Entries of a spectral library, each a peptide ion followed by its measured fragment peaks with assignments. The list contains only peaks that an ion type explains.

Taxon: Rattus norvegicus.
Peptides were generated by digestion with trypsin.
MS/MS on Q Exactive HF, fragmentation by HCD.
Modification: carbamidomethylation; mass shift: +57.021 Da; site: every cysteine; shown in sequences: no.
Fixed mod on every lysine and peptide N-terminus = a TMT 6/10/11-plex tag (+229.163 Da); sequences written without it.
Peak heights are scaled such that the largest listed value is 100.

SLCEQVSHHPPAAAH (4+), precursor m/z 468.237
101.07; 12 = immonium Q / 102.06; 18 = immonium E / 110.07; 100 = immonium H
133.04; 20 = immonium C(cam) / 156.08; 33 = y1 / 230.17; 39 = whole tag
282.15; 10 = y6(2+) / 317.20; 12 = b1 / 430.29; 32 = b2
466.24; 11 = y5 / 563.29; 38 = y6 / 590.31; 25 = b3
719.36; 13 = b4
Conf.: 0.99

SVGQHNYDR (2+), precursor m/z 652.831
110.07; 18 = immonium H / 112.09; 9 = immonium R-NH3 / 158.09; 9 = y1-NH3
175.12; 100 = y1 / 230.17; 36 = whole tag / 289.21; 7 = a1
317.20; 19 = b1 / 416.27; 9 = b2 / 426.73; 11 = b6(2+)
473.29; 7 = b3 / 557.26; 6 = b8-NH3(2+) / 565.78; 13 = b8(2+)
567.26; 6 = y4 / 573.36; 6 = a4 / 601.35; 25 = b4
643.83; 20 = parent-H2O(2+) / 644.33; 24 = parent-NH3(2+) / 738.41; 6 = b5
852.46; 9 = b6 / 889.39; 16 = y7 / 988.47; 11 = y8
1130.54; 36 = b8
Conf.: 0.99